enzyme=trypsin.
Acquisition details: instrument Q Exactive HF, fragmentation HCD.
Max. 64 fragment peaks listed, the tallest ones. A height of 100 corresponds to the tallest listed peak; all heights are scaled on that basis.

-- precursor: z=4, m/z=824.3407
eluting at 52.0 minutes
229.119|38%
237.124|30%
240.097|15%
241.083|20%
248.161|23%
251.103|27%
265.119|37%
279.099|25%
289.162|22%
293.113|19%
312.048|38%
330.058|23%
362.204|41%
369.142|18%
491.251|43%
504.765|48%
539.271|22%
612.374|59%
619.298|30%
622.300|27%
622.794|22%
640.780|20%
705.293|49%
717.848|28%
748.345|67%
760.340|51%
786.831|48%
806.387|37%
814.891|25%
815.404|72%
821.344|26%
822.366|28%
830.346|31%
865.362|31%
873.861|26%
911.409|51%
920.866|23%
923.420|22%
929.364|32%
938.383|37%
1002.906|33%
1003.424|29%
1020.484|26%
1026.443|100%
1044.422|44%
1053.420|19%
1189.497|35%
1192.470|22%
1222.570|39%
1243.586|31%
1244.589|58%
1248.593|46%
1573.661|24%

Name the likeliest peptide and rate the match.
{"KYERDEEQSDEYSSEETYDYEQENTK": 0.99}

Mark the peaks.
y2 248.161
y3 362.204
y4 491.251
y5 619.298
y6 748.345
y7 911.409
y8 1026.443
y9 1189.497
b4++ 289.162
b10++ 640.780
b11++ 705.293
b12++ 786.831
b13++ 830.346
b14++ 873.861
b15++ 938.383
b16++ 1002.906
b17++ 1053.420
b19++ 1192.470
y4-H2O++ 237.124
b13-H2O++ 821.344
b14-NH3++ 865.362
b15-H2O++ 929.364
b17-H2O++ 1044.422
internal YS 251.103
internal TY 265.119
internal YD 279.099
internal YE 293.113

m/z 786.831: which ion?
The ion b12++ accounts for m/z 786.831: the first 12 residues (KYERDEEQSDEY), charge 2+.

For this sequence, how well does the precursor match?
The expected m/z is 824.3393, making the error +1.7 ppm.

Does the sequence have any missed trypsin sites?
2, after K1 and R4.

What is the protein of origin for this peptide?
Vitellogenin-2 (vit-2, P05690, Caenorhabditis elegans), residues 1491 to 1516.